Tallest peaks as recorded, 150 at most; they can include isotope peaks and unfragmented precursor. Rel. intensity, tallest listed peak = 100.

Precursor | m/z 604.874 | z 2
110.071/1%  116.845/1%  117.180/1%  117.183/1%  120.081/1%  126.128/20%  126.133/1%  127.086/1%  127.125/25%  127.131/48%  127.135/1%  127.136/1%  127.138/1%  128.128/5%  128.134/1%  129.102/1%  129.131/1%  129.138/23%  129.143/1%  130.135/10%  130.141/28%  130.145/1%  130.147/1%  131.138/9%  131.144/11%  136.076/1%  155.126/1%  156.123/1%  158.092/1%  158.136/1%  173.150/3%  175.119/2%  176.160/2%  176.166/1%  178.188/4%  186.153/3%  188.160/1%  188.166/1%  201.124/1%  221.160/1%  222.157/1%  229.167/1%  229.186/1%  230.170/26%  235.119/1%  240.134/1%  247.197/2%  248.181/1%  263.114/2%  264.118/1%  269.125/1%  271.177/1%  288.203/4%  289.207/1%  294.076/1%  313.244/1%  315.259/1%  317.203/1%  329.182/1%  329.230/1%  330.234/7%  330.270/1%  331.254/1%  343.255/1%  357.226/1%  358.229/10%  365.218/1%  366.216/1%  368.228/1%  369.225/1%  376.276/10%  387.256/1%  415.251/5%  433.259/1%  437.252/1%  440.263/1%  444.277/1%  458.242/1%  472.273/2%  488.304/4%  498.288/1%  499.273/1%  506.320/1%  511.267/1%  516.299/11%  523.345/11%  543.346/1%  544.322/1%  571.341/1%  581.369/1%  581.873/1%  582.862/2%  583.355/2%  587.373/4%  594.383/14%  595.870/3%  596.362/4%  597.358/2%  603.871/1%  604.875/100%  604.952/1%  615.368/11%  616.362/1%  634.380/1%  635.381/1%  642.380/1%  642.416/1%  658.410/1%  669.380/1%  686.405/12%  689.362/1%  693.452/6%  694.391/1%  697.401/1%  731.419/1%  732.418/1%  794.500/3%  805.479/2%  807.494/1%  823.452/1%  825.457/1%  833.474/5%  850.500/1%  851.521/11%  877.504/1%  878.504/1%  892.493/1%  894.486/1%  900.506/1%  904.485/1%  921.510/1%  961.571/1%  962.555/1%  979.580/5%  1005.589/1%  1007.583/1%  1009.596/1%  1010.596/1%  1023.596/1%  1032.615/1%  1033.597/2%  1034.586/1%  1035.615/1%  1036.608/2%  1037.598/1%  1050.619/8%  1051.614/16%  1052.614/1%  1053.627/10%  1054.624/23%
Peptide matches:
  (+229.16)-QGTVAFK(+229.16) (confidence 0.99)
Modifications: a TMT 6/10/11-plex tag on the N-terminus and a TMT 6/10/11-plex tag on K7
Formula: C50[13C]8H95N11[15N]2O14
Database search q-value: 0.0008
From protein: Fibrillin-1 (FBN1, P35555)
Position in protein: 2381-2387
Species: Homo sapiens
Observed mass: 1207.733 Da
Peptide ends: one end was not made by the enzyme
Order taken from the database: none
Annotation: p²⁺ = 604.875; reporter = 127.131; reporter = 130.141; tag ion = 230.170; reporter = 127.125; reporter = 129.138; reporter = 126.128; y3 = 594.383; b5 = 686.405; y6 = 851.521; reporter = 131.144; y2 = 523.345; b3 = 516.299; b4 = 615.368; b1 = 358.229; y1 = 376.276; reporter = 130.135; reporter = 131.138; a1 = 330.234; y4 = 693.452; reporter = 128.128; b2 = 415.251; b6 = 833.474; a4 = 587.373; p-NH3²⁺ = 596.362; a3 = 488.304; p-H2O²⁺ = 595.870; y5 = 794.500; a6 = 805.479; b4-H2O = 597.358; a5 = 658.410; reporter = 127.136; b3-H2O = 498.288; reporter = 127.135; Imm-F = 120.081; int(GTVA) = 329.182; reporter = 128.134; reporter = 130.147; reporter = 129.131; reporter = 130.145; reporter = 129.143; a2 = 387.256; int(TV) = 201.124; reporter = 126.133; reporter = 127.138; b3-NH3 = 499.273; b5-NH3 = 669.380; y2-NH3 = 506.320

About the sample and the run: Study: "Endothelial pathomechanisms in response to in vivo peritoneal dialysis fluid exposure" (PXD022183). Species of origin: Homo sapiens. The study examines how exposure to conventional glucose-based peritoneal dialysis fluid changes the proteome of peritoneal vascular endothelium. Omental arterioles were micro-dissected from biopsies of children on peritoneal dialysis and of age-matched controls with normal renal function, then compared by TMT multiplexed proteomics; a parallel in vitro endothelial cell model tested dialysis fluid with and without alanyl-glutamine. The peptides result from digestion with trypsin. Mass spectrometer Q Exactive, fragmentation HCD.